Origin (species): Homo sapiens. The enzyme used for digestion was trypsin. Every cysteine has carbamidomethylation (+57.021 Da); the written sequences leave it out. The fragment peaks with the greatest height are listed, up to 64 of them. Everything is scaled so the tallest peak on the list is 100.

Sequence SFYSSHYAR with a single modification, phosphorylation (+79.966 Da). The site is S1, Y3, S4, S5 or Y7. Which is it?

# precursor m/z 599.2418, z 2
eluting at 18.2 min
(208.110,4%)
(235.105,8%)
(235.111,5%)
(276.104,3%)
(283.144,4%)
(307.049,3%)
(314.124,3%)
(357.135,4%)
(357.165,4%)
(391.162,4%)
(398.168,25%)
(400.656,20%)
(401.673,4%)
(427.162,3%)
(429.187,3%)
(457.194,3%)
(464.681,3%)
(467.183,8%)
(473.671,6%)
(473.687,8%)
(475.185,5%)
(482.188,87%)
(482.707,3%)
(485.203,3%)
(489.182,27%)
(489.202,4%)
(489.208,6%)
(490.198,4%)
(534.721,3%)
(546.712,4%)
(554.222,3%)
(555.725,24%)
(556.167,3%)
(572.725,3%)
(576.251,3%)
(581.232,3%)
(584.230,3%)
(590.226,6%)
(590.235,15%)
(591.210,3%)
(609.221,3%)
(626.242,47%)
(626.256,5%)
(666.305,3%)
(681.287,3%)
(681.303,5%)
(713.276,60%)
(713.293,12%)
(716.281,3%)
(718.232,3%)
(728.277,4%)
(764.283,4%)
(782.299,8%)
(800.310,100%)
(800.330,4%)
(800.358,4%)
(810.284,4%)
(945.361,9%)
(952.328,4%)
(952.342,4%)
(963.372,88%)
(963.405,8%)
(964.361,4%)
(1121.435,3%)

Looking at y3+ at 489.182 and y4+ at 626.242, the match is with Y7, not with S5. Fits Y7, not S4: y3+ at 489.182, y4+ at 626.242 and y5+ at 713.276. The modification must be on Y7, not on Y3, to fit y4+ at 626.242, y5+ at 713.276 and y6+ at 800.310. With the modification at Y7, the peptide reads SFYSSHY[+79.9663]AR.

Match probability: 0.99
Labelled peaks: 489.18 [y3+] | 626.24 [y4+] | 713.28 [y5+] | 357.14 [y5++] | 800.31 [y6+] | 400.66 [y6++] | 963.37 [y7+] | 482.19 [y7++] | 555.73 [y8++] | 235.11 [b2+] | 398.17 [b3+] | 485.20 [b4+] | 952.33 [b7+] | 609.22 [y4-NH3+] | 782.30 [y6-H2O+] | 945.36 [y7-H2O+] | 473.67 [y7-NH3++] | 546.71 [y8-H2O++] | 467.18 [b4-H2O+] | 554.22 [b5-H2O+] | 590.24 [prec-H2O++]